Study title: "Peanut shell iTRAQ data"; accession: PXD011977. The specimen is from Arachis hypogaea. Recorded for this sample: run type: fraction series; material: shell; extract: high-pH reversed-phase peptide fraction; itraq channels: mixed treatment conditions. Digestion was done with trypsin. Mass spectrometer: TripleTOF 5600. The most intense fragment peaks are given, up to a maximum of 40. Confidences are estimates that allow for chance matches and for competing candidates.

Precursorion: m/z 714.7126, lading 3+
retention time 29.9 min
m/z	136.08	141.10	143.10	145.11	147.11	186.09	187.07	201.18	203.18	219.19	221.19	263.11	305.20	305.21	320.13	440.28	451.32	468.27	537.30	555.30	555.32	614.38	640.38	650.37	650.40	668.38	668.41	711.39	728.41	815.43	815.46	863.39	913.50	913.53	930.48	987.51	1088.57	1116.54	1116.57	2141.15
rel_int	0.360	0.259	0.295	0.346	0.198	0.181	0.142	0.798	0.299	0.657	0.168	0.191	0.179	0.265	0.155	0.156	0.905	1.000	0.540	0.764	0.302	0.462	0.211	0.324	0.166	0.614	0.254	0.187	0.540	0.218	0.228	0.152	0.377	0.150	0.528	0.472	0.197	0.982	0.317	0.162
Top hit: (+304.21)-YSIFDGEIGQNYK(+304.21), near certain
Theoretical neutral mass: 2141.1254 Da | Matched intensity: 60% | Bonds covered: 11 of 12 | Organism: Arachis hypogaea | Stretches of unproven order: G9-Q10
Fragment assignments: 468.27 -> b1 | 1116.54 -> b7 | 451.32 -> y1 | 555.30 -> b2 | 668.38 -> b3 | 537.30 -> b2-H2O | 728.41 -> y3 | 930.48 -> b5 | 987.51 -> b6 | 614.38 -> y2 | 913.50 -> y5 | 136.08 -> Y immonium | 650.37 -> b3-H2O | 815.46 -> b4 | 640.38 -> a3 | 711.39 -> y3-NH3 | 440.28 -> a1 | 187.07 -> internal GE